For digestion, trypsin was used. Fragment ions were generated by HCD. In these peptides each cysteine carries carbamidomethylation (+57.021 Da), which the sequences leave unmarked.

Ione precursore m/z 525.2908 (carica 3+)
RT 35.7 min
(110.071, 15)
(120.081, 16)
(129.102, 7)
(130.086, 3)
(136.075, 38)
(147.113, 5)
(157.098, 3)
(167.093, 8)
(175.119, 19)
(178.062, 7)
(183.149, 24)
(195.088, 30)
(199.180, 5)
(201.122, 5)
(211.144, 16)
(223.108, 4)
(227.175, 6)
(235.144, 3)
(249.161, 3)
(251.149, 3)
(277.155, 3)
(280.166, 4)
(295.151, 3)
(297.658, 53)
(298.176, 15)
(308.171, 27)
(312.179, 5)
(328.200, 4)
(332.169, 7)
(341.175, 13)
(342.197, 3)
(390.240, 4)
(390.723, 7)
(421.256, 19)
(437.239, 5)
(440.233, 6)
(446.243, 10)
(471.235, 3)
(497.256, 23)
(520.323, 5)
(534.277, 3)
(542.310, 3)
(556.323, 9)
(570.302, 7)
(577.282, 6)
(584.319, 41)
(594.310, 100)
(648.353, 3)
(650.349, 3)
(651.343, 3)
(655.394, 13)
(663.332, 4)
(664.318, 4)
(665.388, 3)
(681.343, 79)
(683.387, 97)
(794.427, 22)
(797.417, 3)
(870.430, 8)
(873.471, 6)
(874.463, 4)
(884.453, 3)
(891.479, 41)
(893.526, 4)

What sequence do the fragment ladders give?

Precursor record: m/z 525.2908 | charge 3+ | neutral mass 1572.851 Da.

With water plus a proton (19.018) as the starting point, the y ladder from the C-terminus reads:
y1 175.119: +156.101 = R
y2 312.179: +137.060 = H
y3 440.233: +128.054 = Q
y4 497.256: +57.023 = G
y5 594.310: +97.054 = P
y6 681.343: +87.033 = S
y7 794.427: +113.084 = L/I
y8 891.479: +97.052 = P
Spacing between the final y ion and MH+: 682.38 = unidentified residues

Stepping through the b ions from the N-terminus, beginning from a proton (1.007):
b2 195.088: +194.081 = a gap consistent with G + H
b3 308.171: +113.083 = L/I
b4 421.256: +113.085 = L/I
b5 584.319: +163.063 = Y
b6 683.387: +99.068 = V
b8 893.526: +210.139 = a gap consistent with L/I + P

These steps get as far as <gap 194.081>LLYVPLSPGQHR, leaving the gaps open. Each L may be isoleucine.

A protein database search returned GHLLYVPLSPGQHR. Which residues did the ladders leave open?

194.081: GH, 194.080 by calculation
Its calculated mass is 1572.852 Da, and the precursor gives 1572.851.

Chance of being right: 99%
Ions assigned:
H immonium 110.071
Y immonium 136.075
a2 167.093
y1 175.119
int. PL-CO 183.149
b2 195.088
int. LL-CO 199.180
int. LS 201.122
int. PL 211.144
int. LL 227.175
int. LY-CO 249.161
int. HL 251.149
int. LY 277.155
int. PLS-H2O 280.166
y2-NH3 295.151
y5²⁺ 297.658
int. PLS 298.176
b3 308.171
y2 312.179
y6-H2O²⁺ 332.169
y6²⁺ 341.175
b6²⁺ 342.197
int. LLY 390.240
b7²⁺ 390.723
b4 421.256
y8-H2O²⁺ 437.239
y3 440.233
y8²⁺ 446.243
y4 497.256
a5 556.323
y5-NH3 577.282
b5 584.319
y5 594.310
a6 655.394
y6-H2O 663.332
y6-NH3 664.318
y6 681.343
b6 683.387
y7 794.427
y8-H2O 873.471
y8 891.479
b8 893.526